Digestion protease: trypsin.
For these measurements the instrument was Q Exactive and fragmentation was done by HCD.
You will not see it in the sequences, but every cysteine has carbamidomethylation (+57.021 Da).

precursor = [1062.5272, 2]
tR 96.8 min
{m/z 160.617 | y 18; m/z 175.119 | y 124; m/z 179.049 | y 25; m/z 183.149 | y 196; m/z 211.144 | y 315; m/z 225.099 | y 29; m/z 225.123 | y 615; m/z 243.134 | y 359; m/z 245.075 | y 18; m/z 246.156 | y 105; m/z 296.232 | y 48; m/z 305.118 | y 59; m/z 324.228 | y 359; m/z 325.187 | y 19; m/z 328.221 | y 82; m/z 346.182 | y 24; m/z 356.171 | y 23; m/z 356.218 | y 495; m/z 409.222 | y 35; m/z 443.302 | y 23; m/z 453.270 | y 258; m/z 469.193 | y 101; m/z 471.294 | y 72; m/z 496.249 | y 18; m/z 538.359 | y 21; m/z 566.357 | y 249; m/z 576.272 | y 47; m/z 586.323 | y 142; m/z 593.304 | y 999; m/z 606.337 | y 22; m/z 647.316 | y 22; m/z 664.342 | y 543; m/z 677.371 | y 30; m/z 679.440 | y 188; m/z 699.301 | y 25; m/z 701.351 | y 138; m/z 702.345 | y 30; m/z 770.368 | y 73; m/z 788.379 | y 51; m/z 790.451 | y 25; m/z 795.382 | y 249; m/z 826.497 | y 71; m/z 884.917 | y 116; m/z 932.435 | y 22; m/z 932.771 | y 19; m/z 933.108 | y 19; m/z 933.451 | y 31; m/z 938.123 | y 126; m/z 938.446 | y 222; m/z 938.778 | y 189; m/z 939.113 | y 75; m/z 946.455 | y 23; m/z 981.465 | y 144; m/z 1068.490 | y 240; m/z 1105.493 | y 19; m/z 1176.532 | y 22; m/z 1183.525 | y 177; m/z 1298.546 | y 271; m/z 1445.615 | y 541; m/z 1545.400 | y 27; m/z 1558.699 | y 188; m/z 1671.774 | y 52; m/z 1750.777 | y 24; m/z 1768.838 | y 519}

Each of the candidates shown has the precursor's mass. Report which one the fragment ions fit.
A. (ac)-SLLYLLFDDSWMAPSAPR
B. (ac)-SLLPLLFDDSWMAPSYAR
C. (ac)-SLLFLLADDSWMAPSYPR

B fits best.

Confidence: almost certain, 99%
Peaks accounted for: 175.12 (y1), 183.15 (int LP-CO), 211.14 (int LP), 225.12 (b2-H2O), 243.13 (b2), 246.16 (y2), 324.23 (int LLP), 328.22 (a3), 356.22 (b3), 409.22 (y3), 453.27 (b4), 471.29 (int PLLF), 496.25 (y4), 538.36 (a5), 566.36 (b5), 576.27 (y5-NH3), 586.32 (int PLLFD), 593.30 (y5), 647.32 (y6-NH3), 664.34 (y6), 679.44 (b6), 701.35 (int PLLFDD), 795.38 (y7), 884.92 (y15++), 981.47 (y8), 1068.49 (y9), 1183.53 (y10), 1298.55 (y11), 1445.62 (y12), 1558.70 (y13), 1671.77 (y14), 1768.84 (y15)